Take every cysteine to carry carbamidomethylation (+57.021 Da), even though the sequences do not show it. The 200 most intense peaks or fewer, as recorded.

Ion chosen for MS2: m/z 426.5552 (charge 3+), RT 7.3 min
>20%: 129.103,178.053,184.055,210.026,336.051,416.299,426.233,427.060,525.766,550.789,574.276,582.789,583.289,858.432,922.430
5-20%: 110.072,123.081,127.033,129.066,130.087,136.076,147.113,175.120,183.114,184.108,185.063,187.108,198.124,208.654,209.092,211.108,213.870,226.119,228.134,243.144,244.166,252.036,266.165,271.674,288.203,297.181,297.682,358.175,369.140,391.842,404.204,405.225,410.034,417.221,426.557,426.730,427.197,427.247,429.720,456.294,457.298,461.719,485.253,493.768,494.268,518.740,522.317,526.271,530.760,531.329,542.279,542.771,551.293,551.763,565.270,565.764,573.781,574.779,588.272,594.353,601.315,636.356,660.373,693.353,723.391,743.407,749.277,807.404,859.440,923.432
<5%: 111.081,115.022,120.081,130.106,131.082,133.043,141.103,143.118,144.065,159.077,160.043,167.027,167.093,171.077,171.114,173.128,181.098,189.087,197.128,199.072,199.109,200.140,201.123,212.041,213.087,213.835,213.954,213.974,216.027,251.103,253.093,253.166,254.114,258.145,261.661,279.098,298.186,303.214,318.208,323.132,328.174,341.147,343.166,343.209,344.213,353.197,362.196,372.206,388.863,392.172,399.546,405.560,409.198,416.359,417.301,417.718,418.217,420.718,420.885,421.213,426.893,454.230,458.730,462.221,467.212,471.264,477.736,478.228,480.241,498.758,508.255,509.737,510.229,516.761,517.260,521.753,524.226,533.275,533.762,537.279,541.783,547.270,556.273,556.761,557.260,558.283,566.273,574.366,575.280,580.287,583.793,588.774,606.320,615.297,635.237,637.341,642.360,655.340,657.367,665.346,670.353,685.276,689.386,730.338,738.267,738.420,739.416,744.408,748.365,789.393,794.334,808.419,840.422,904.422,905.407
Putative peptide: LNKDM(+15.99)EDLRK (confidence 0.99)
PTMs: oxidation on M5
Formula: C52H92N16O19S
Theoretical neutral mass: 1276.6445 Da
Share of listed intensity explained: 38%
Backbone bonds with an ion: 9 of 9
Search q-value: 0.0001
Protein: Apolipoprotein A-Ib (apoa1b, A0A0R4IKF0)
Position in protein: 102-111
Residues the ladder does not order: none
Assigned peaks:
y1: 147.113
y2: 303.214
y3: 416.299
y3++: 208.654
y4: 531.329
y4++: 266.165
y5: 660.373
y6: 807.404
y6++: 404.204
y7: 922.430
y7++: 461.719
y8++: 525.766
y9++: 582.789
y9+++: 388.863
b2: 228.134
y1-H2O: 129.103
y1-NH3: 130.087
y5-H2O: 642.360
y6-CH4SO: 743.407
y6-H2O: 789.393
y6-CH4SO++: 372.206
y7-CH4SO: 858.432
y7-H2O: 904.422
y7-NH3: 905.407
y7-CH4SO++: 429.720
y8-CH4SO++: 493.768
y8-H2O++: 516.761
y9-CH4SO++: 550.789
y9-H2O++: 573.781
y9-NH3++: 574.276
b2-NH3: 211.108
b4-NH3: 454.230
a2: 200.140
p-CH4SO+++: 405.225
p+++: 426.557
internal NKD: 358.175
y1-H2O 13C: 130.106
p-CH4SO+++ 13C: 405.560
y3 13C: 417.301
p+++ 13C: 426.893
y7++ 13C: 462.221
y8-CH4SO++ 13C: 494.268
y8++ 13C: 526.271
y9-CH4SO++ 13C: 551.293
y9-NH3++ 13C: 574.779
y9-NH3++ 13C2: 575.280
y9++ 13C: 583.289
y9++ 13C2: 583.793
y6-CH4SO 13C: 744.408
y7-CH4SO 13C: 859.440
y7 13C: 923.432

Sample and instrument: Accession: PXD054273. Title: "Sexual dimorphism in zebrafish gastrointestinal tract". This one is from Danio rerio. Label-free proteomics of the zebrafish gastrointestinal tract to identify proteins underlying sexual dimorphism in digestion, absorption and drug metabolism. Sample details: material: gastrointestinal tract. Digestion: trypsin. Tandem mass spectra were obtained on Q Exactive HF by means of HCD fragmentation.